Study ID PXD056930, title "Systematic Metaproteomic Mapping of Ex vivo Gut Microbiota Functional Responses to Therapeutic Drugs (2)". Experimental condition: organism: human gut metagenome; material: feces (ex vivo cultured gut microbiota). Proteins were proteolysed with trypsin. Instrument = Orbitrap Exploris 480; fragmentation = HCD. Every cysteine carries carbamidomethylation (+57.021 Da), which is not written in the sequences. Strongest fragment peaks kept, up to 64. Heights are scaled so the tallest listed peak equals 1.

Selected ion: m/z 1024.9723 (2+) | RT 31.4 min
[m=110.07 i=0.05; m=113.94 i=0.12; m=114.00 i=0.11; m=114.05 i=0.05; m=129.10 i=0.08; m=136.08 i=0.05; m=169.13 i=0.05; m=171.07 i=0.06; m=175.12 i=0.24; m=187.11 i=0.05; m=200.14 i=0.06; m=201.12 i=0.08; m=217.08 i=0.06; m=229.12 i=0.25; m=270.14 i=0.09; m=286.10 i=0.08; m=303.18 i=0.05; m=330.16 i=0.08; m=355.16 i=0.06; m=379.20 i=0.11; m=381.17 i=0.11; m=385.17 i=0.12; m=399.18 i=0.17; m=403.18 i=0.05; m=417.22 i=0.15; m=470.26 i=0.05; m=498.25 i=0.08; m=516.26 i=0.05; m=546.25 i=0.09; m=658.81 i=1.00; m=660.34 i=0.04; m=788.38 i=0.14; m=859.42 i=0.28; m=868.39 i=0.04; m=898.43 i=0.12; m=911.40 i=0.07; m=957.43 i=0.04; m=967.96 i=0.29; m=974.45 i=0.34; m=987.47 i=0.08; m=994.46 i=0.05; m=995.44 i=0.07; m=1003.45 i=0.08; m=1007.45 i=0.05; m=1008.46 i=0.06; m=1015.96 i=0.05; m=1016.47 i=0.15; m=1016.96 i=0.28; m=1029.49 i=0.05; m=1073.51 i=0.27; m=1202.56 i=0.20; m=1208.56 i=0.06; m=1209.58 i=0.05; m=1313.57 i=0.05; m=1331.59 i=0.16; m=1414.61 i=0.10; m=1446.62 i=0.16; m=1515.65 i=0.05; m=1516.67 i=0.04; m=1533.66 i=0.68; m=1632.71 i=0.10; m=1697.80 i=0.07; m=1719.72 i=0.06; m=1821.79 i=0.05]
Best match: IDTSVSDEEVDAELENQR
Confidence: near certain, 99%
Mass error: +5.8 ppm | Intensity explained: 49% | Bond coverage: 14 of 17 | Observed mass: 2047.930 Da
Identified fragments:
175.12	y1+
303.18	y2+
417.22	y3+
546.25	y4+
788.38	y6+
859.42	y7+
974.45	y8+
1073.51	y9+
1202.56	y10+
1331.59	y11+
1446.62	y12+
1533.66	y13+
229.12	b2+
330.16	b3+
516.26	b5+
1632.71	b15+
957.43	y8-NH3+
1313.57	y11-H2O+
1515.65	y13-H2O+
399.18	b4-H2O+
498.25	b5-H2O+
201.12	a2+
1015.96	parent-H2O++
187.11	int. SV
217.08	int. DT
403.18	int. DTSV